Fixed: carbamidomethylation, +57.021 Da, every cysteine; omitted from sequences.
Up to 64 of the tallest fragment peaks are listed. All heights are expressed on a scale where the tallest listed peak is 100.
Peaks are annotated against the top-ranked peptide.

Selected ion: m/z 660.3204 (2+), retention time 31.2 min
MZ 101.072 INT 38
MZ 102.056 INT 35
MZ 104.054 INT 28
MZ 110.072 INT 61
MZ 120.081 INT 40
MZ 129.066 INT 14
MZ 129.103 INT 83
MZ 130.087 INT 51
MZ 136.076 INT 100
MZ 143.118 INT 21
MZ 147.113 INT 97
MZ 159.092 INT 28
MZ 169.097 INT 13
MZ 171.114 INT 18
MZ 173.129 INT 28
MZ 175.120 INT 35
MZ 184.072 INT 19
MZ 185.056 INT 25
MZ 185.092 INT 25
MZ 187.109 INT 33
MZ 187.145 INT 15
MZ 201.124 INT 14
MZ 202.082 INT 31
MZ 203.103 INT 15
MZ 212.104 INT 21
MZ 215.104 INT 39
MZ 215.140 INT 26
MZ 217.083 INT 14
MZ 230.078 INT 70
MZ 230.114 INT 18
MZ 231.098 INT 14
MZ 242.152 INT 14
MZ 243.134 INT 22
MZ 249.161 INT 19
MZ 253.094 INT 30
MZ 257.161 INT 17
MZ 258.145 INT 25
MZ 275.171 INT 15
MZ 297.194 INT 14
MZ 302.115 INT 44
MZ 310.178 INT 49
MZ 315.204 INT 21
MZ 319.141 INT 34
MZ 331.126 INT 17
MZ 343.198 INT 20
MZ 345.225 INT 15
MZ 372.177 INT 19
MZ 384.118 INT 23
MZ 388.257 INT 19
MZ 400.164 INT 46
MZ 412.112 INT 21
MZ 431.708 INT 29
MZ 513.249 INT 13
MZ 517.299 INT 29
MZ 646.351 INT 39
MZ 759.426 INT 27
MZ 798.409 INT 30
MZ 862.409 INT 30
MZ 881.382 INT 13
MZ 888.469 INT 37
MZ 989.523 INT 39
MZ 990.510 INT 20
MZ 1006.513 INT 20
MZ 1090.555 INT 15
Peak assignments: 147.113: y1, 275.171: y2, 388.257: y3, 517.299: y4, 759.426: y6, 888.469: y7, 989.523: y8, 1090.555: y9, 230.078: b2, 331.126: b3, 129.103: y1-H2O, 130.087: y1-NH3, 257.161: y2-H2O, 258.145: y2-NH3, 202.082: a2, 372.177: internal-ELE, 101.072: immonium Q, 102.056: immonium E
Peptide candidates:
#1 NDTTELEELQK (firm, 99%)
Formula: C54H90N14O24
Calculated monoisotopic mass: 1318.6252 Da
Mass error: +0.8 ppm
Intensity explained: 35%
Observed mass: 1318.626 Da

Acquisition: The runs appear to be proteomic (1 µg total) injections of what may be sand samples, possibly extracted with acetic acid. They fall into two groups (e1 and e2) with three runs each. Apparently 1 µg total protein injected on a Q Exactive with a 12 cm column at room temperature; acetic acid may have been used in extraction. Peptides were produced with trypsin as the protease. Ion dissociation was performed by HCD.